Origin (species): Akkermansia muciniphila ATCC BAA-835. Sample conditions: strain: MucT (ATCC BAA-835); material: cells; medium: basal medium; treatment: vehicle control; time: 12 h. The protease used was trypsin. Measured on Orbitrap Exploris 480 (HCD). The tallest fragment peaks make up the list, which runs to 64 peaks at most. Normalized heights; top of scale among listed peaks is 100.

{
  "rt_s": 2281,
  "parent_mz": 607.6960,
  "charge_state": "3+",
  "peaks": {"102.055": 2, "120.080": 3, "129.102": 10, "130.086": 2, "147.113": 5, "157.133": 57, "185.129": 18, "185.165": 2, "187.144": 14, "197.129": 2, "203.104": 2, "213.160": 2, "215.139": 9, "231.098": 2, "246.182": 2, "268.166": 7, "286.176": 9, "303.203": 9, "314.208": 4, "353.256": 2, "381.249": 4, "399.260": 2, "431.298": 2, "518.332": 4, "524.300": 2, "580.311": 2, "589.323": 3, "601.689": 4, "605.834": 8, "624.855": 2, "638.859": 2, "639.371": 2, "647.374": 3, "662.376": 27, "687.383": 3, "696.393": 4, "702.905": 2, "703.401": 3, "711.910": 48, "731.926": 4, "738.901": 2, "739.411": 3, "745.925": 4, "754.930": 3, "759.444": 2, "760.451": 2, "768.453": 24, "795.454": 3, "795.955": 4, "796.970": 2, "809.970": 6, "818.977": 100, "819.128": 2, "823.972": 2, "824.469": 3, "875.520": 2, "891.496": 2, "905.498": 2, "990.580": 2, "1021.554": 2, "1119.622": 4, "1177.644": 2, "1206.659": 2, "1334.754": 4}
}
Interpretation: AITLVIYRMLESKGVK
Estimated probability: 99%
Not ruled out: none found
Mods: none | Chemical formula: C83H145N21O22S | Share of listed intensity explained: 85% | Backbone bonds with an ion: 15 of 15 | Protein's organism: Akkermansia muciniphila | Measured neutral mass: 1820.066 Da | Residues whose order the peaks leave open: none
Peak identities:
818.977  y14++
157.133  a2
711.910  y12++
662.376  y11++
768.453  y13++
185.129  b2
187.144  int IT-CO
129.102  y1-H2O
215.139  int IT
303.203  y3
286.176  b3
605.834  y10++
268.166  b3-H2O
809.970  y14-H2O++
147.113  y1
518.332  y5
314.208  int TLV
381.249  b4-H2O
601.689  prec-H2O+++
703.401  y12-NH3++
687.383  b12-NH3++
647.374  y6
130.086  y1-NH3
399.260  b4
875.520  y15++
431.298  y4
185.165  int LV-CO
524.300  y9++
891.496  y8
702.905  y12-H2O++
246.182  y2
213.160  int LV
760.451  y7
102.055  imm. E
759.444  y13-H2O++
197.129  int IT-H2O